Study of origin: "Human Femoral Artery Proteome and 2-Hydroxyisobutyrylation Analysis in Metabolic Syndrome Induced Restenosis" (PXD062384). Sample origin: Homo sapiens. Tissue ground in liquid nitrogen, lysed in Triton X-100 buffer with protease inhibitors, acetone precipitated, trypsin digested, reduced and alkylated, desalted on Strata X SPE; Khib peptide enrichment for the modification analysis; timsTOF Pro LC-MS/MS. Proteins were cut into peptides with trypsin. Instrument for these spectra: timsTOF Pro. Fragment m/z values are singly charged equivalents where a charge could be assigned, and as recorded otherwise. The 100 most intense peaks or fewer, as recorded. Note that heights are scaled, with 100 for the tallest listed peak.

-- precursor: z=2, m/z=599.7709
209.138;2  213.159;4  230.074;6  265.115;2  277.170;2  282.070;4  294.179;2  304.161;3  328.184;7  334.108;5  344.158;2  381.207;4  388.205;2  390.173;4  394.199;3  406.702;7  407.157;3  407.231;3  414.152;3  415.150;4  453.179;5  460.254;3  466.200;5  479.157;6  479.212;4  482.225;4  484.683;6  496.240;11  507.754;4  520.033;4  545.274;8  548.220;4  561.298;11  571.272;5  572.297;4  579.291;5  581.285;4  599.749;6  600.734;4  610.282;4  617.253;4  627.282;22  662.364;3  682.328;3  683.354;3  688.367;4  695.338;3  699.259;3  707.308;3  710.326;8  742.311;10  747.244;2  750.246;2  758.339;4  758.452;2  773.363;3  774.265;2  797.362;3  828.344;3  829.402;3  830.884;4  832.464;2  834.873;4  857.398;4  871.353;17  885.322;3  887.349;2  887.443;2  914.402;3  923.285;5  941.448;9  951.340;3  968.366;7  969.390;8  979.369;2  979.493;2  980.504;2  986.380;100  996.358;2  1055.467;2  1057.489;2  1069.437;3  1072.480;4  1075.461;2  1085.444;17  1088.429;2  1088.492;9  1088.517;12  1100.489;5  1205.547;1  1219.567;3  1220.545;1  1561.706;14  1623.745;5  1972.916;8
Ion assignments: 213.159: b2, 328.184: b3, 484.683: y7-H2O²⁺, 871.353: y6, 968.366: y7-H2O, 986.380: y7, 1085.444: y8
Possible identities:
1. LVDDC[+57.0215]HHFR | medium
Observed mass: 1197.527 Da